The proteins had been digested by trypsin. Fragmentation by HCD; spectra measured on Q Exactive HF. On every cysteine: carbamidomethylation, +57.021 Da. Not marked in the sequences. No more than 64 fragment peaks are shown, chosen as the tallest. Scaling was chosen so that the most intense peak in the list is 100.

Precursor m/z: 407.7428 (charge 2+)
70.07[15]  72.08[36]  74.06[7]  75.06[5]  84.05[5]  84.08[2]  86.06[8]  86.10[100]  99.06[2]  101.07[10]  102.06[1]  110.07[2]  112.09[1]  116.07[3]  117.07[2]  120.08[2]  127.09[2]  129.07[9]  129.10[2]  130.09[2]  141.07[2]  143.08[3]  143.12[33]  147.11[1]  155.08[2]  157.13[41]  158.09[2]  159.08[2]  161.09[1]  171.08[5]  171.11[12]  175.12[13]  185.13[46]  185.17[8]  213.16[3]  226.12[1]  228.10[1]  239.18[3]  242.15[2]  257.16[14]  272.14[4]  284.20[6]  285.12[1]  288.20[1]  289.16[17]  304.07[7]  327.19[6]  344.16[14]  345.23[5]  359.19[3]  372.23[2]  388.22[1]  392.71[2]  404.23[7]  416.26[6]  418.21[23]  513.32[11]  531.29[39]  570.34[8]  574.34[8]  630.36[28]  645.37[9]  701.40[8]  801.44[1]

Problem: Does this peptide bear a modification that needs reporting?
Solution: None to report.

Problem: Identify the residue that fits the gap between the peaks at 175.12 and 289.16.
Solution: The separation is 114.04, consistent with asparagine (N) at residue mass 114.04.

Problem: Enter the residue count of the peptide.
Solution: It contains 7 residues.

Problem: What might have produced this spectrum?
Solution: LAVLENR
Conf.: secure

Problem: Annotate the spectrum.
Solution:
* 86.10 = imm. L/I
* 185.13 = b2
* 157.13 = a2
* 531.29 = y4
* 72.08 = imm. V
* 143.12 = int. AV-CO
* 630.36 = y5
* 418.21 = y3
* 289.16 = y2
* 175.12 = y1
* 171.11 = int. AV
* 185.17 = int. VL-CO
* 701.40 = y6
* 284.20 = b3
* 84.05 = imm. E-H2O
* 272.14 = y2-NH3
* 213.16 = int. VL
* 158.09 = y1-NH3
* 102.06 = imm. E
* 112.09 = imm. R-NH3